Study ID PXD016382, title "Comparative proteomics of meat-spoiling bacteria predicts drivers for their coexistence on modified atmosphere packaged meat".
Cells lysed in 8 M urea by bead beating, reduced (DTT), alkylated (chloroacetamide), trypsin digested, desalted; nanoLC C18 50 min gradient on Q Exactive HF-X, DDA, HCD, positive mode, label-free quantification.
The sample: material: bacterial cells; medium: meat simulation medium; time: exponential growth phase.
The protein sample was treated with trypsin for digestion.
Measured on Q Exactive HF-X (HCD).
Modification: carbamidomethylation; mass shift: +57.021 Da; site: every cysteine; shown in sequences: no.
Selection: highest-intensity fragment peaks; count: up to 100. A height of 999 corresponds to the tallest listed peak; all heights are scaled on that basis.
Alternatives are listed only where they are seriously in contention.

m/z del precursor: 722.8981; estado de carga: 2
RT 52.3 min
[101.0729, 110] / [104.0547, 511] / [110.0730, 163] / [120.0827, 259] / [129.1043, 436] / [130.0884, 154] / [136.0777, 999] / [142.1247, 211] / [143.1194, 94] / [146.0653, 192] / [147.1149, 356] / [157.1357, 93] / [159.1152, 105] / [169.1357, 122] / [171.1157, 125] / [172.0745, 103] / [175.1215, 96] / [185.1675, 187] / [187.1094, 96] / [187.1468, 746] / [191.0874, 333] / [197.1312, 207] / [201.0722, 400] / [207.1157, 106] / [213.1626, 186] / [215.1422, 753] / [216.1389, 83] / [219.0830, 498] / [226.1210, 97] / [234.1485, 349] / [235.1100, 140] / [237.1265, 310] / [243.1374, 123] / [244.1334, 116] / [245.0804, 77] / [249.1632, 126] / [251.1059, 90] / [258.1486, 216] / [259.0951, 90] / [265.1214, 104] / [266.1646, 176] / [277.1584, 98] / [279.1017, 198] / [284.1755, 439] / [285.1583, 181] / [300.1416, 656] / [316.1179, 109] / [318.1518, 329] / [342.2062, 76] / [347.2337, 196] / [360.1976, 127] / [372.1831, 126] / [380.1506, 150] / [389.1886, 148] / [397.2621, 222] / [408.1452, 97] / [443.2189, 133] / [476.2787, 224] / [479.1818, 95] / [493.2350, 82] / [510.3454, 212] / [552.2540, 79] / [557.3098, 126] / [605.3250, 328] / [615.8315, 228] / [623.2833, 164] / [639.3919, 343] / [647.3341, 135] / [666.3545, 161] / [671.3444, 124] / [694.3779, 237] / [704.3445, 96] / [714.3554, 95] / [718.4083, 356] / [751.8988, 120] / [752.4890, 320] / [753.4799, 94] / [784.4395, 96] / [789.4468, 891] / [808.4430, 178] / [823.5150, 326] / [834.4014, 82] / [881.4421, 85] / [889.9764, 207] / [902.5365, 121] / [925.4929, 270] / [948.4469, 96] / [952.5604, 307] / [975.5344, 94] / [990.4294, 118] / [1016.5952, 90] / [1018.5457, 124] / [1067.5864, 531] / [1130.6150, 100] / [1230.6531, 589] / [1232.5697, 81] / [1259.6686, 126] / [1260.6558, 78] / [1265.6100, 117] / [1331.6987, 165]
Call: ITYDEAIELLHK
Match probability: 99%
Competing matches: none in contention
PTMs: none | Formula: C66H105N15O21 | Share of listed intensity explained: 39% | Cleavages seen: 10 of 11 | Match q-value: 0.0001 | Measured neutral mass: 1443.782 Da
Ion assignments: 147.11 = y1; 284.18 = y2; 397.26 = y3; 510.35 = y4; 639.39 = y5; 823.52 = y7; 952.56 = y8; 1067.59 = y9; 1230.65 = y10; 615.83 = y10++; 1331.70 = y11; 666.35 = y11++; 215.14 = b2; 493.24 = b4; 129.10 = y1-H2O; 130.09 = y1-NH3; 266.16 = y2-H2O; 197.13 = b2-H2O; 360.20 = b3-H2O; 187.15 = a2; 316.12 = internal-DEA; 380.15 = internal-TYD; 408.15 = internal-YDE; 443.22 = internal-EAIE; 479.18 = internal-YDEA; 110.07 = Imm-H; 136.08 = Imm-Y
Probable co-eluting peptide: MSVAYLDKENNIAIEELSK (3+), giving 219.08 = b2; 234.15 = y2; 318.15 = b3; 347.23 = y3; 389.19 = b4; 476.28 = y4; 552.25 = b5; 605.33 = y5; 718.41 = y6; 789.45 = y7; 902.54 = y8; 1130.62 = y10; 1259.67 = y11